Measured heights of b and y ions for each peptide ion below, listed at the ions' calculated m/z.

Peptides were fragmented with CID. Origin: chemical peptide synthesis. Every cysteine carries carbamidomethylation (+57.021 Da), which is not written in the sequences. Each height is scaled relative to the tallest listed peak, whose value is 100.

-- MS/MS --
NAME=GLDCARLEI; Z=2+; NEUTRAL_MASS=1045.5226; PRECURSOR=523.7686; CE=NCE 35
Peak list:
458.221	100% = b8(2+)
438.716	39% = y7(2+)
495.258	39% = y8(2+)
915.435	35% = b8
786.393	23% = b7
876.424	21% = y7
446.170	13% = b4
601.367	11% = y5
673.309	11% = b6
761.397	11% = y6
517.208	8% = b5
530.330	8% = y4
374.229	6% = y3
261.145	5% = y2
286.140	5% = b3
171.113	3% = b2
381.202	3% = y6(2+)
393.700	3% = b7(2+)

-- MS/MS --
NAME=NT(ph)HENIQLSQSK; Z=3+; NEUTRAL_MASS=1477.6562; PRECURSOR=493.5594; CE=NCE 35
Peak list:
562.320	100% = y5
449.235	59% = y4
459.256	46% = y8(2+)
690.378	39% = y6
395.150	37% = b6(2+)
402.235	32% = y7(2+)
676.209	29% = b5
345.693	26% = y6(2+)
515.721	22% = b8(2+)
789.293	17% = b6
338.608	7% = b5(2+)
281.663	5% = y5(2+)
362.203	5% = y3
917.505	5% = y8
234.145	4% = y2
559.237	4% = b9(2+)
433.123	3% = b3
623.267	3% = b10(2+)
666.783	3% = b11(2+)
147.113	2% = y1
803.462	2% = y7
225.121	1% = y4(2+)
592.307	1% = y10(2+)
682.814	1% = y11(2+)

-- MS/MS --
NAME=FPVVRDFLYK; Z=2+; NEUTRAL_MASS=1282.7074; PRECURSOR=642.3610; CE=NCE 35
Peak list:
568.827	100% = y9(2+)
974.546	91% = b8
714.393	75% = b6
570.329	68% = y4
1137.609	61% = b9
310.176	35% = y2
1039.594	26% = y8
940.525	16% = y7
520.300	15% = y8(2+)
599.366	12% = b5
841.457	11% = y6
861.462	10% = b7
685.356	8% = y5
245.128	7% = b2
423.260	6% = y3
1136.646	4% = y9
344.197	3% = b3
343.181	2% = y5(2+)
357.700	2% = b6(2+)
443.265	2% = b4
487.777	2% = b8(2+)

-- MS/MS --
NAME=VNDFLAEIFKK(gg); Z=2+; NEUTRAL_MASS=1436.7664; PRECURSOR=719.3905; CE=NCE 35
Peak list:
849.483	100% = y6
536.319	65% = y3
778.446	57% = y5
649.403	50% = y4
962.567	38% = y7
389.251	30% = y2
261.156	20% = y1
589.298	20% = b5
902.462	20% = b8
789.378	17% = b7
329.146	16% = b3
660.335	12% = b6
1049.530	12% = b9
1109.635	12% = y8
1224.662	12% = y9
476.214	8% = b4
669.856	8% = y10(2+)
612.835	6% = y9(2+)
1177.625	6% = b10
389.727	4% = y5(2+)
555.321	3% = y8(2+)
214.119	2% = b2

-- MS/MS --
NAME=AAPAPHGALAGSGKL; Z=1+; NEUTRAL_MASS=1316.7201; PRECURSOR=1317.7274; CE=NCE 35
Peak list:
1175.653	100% = y13
1007.563	76% = y11
1186.633	60% = b14
857.463	38% = b10
786.426	23% = b9
1001.516	23% = b12
773.452	18% = y9
914.484	14% = b11
673.342	11% = b8
1058.538	11% = b13
1078.600	4% = y12
602.305	2% = b7
532.309	1% = y6
645.393	1% = y7
910.510	1% = y10
1246.690	1% = y14

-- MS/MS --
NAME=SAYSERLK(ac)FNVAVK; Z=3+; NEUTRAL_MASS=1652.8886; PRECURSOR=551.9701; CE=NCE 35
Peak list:
748.417	100% = y12(2+)
666.885	35% = y11(2+)
489.256	8% = b8(2+)
677.398	8% = y6
623.369	7% = y10(2+)
159.076	2% = b2
322.140	2% = b3
480.797	2% = y8(2+)
754.399	2% = b13(2+)
783.936	2% = y13(2+)
847.504	2% = y7
409.172	1% = b4
424.255	1% = y7(2+)
530.330	1% = y5

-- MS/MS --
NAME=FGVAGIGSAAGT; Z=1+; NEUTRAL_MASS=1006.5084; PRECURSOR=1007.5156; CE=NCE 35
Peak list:
831.436	100% = b10
888.457	54% = b11
760.399	50% = b9
545.308	27% = b6
633.320	26% = y8
803.426	23% = y10
704.357	22% = y9
689.362	10% = b8
576.299	9% = y7
860.447	9% = y11
602.330	6% = b7
432.224	3% = b5
463.215	3% = y6

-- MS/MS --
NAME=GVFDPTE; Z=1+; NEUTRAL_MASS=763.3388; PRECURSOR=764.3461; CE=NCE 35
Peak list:
346.161	100% = y3
617.293	36% = b6
461.188	30% = y4
608.256	30% = y5
516.245	12% = b5
419.193	7% = b4
249.108	5% = y2

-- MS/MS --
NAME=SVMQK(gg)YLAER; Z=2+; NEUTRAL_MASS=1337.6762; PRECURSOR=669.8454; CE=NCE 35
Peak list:
576.795	100% = y8(2+)
651.346	36% = y5
375.199	27% = y3
893.484	25% = y6
488.283	17% = y4
964.492	17% = b7
1021.543	11% = y7
304.162	10% = y2
1035.529	9% = b8
1152.583	9% = y8
688.345	8% = b5
511.275	7% = y7(2+)
851.408	7% = b6
1164.572	7% = b9
446.207	2% = b4
447.246	2% = y6(2+)
318.148	1% = b3
626.329	1% = y9(2+)

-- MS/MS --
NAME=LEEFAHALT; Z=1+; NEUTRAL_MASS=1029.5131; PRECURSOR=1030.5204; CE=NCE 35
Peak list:
911.462	100% = b8
798.378	60% = b7
727.341	21% = b6
441.246	5% = y4
788.394	4% = y7
512.283	2% = y5
659.351	2% = y6
917.436	2% = y8

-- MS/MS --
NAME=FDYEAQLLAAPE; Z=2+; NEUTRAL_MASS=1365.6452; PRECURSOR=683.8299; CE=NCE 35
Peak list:
1122.547	100% = b10
1051.510	91% = b9
245.113	66% = y2
867.388	54% = b7
613.356	49% = y6
980.472	49% = b8
316.150	46% = y3
754.304	42% = b6
500.271	41% = y5
387.187	17% = y4
626.246	13% = b5
741.414	12% = y7
812.451	12% = y8
555.209	11% = b4
1104.557	8% = y10
1219.584	8% = y11
263.103	3% = b2
426.166	2% = b3
941.494	2% = y9

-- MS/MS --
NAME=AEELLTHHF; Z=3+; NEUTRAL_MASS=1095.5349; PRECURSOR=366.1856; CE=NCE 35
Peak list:
448.735	100% = y7(2+)
440.204	33% = y3
513.256	30% = y8(2+)
201.087	23% = b2
466.235	13% = b8(2+)
166.086	10% = y1
303.145	10% = y2
384.214	7% = y6(2+)
541.252	7% = y4

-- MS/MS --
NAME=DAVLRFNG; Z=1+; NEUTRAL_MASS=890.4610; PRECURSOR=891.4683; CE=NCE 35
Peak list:
776.441	100% = y7
555.325	7% = b5
816.436	5% = b7
606.336	2% = y5
702.393	2% = b6
705.404	2% = y6
286.140	1% = b3
493.252	1% = y4